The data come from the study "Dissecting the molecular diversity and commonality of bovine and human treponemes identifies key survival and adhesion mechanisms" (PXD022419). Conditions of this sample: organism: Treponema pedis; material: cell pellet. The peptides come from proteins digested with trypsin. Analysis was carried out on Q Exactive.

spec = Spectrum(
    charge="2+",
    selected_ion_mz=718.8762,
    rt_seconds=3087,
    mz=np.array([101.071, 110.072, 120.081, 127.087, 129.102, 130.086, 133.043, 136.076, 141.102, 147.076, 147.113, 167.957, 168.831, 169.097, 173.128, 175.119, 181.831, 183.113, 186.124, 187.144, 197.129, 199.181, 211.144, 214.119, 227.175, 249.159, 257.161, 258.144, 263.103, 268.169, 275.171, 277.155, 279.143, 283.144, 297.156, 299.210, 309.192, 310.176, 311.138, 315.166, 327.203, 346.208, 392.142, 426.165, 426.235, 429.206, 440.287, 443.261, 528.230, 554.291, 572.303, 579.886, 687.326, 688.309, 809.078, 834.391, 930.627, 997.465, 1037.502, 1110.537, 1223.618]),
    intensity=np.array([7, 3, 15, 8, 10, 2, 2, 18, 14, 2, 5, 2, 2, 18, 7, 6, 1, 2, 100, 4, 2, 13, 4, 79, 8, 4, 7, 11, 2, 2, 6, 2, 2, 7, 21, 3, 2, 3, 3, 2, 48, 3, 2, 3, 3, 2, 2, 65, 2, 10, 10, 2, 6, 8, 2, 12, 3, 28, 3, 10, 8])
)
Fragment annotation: {"147.113": "y1", "275.171": "y2", "346.208": "y3", "443.261": "y4", "572.303": "y5", "687.326": "y6", "834.391": "y7", "997.465": "y8", "1110.537": "y9", "1223.618": "y10", "214.119": "b2", "327.203": "b3", "440.287": "b4", "129.102": "y1-H2O", "130.086": "y1-NH3", "257.161": "y2-H2O", "258.144": "y2-NH3", "426.235": "y4-NH3", "554.291": "y5-H2O", "309.192": "b3-H2O", "310.176": "b3-NH3", "186.124": "a2", "299.210": "a3", "141.102": "PA-CO internal", "169.097": "PA internal", "199.181": "LI-CO internal", "227.175": "LI internal", "249.159": "IY-CO internal", "263.103": "FD internal", "277.155": "IY internal", "283.144": "YF-CO internal", "297.156": "PAQ internal", "311.138": "YF internal", "392.142": "FDE internal", "426.165": "YFD internal", "101.071": "imm(Q)", "120.081": "imm(F)", "136.076": "imm(Y)"}
Shortlist:
1. NVLIYFDEPAQK (prob. 0.99)
Modifications: none
Chemical formula: C67H101N15O20
Measured neutral mass: 1435.738 Da